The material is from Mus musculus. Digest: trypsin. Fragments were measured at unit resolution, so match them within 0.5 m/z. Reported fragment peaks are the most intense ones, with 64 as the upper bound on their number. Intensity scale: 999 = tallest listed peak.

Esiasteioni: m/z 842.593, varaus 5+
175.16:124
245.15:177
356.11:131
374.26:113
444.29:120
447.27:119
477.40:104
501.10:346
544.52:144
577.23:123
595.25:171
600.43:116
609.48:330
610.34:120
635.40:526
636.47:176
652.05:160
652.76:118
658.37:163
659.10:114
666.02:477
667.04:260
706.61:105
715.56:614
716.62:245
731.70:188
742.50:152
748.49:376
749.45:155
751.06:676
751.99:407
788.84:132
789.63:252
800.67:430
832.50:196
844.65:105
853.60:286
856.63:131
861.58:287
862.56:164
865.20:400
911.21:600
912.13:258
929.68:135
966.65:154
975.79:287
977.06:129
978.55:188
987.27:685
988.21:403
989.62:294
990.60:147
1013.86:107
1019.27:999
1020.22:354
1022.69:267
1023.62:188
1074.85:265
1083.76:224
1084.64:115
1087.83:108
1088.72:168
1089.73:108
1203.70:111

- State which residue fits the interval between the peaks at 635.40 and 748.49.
  The match is leucine or isoleucine (L/I): gap 113.09, residue mass 113.08.

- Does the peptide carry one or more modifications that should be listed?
  Modified: yes (carbamidomethylation on C1).

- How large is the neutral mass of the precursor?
  It is 4207.929 Da, since (m/z − 1.00728) × 5 gives that value.

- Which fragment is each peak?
  175.16: y1
447.27: y4
609.48: b12 2+
635.40: y6
636.47: y6 M+1
666.02: b13 2+
715.56: b14 2+
748.49: y7
749.45: y7 M+1
751.06: b15 2+
800.67: b16 2+
853.60: y15 2+
861.58: y8
862.56: y8 M+1
865.20: b17 2+
911.21: y16 2+
929.68: b18 2+
975.79: y17 2+
987.27: b19 2+
989.62: y9
990.60: y9 M+1
1019.27: y18 2+
1022.69: b20 2+
1083.76: y19 2+
1088.72: y10
1089.73: y10 M+1
1203.70: y11

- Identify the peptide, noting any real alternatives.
  C(+57.02)GSGPVHISGQHLVAVEEDAESEDEDEEDVKLLGMSGKR
Confidence: 99%
Not ruled out: none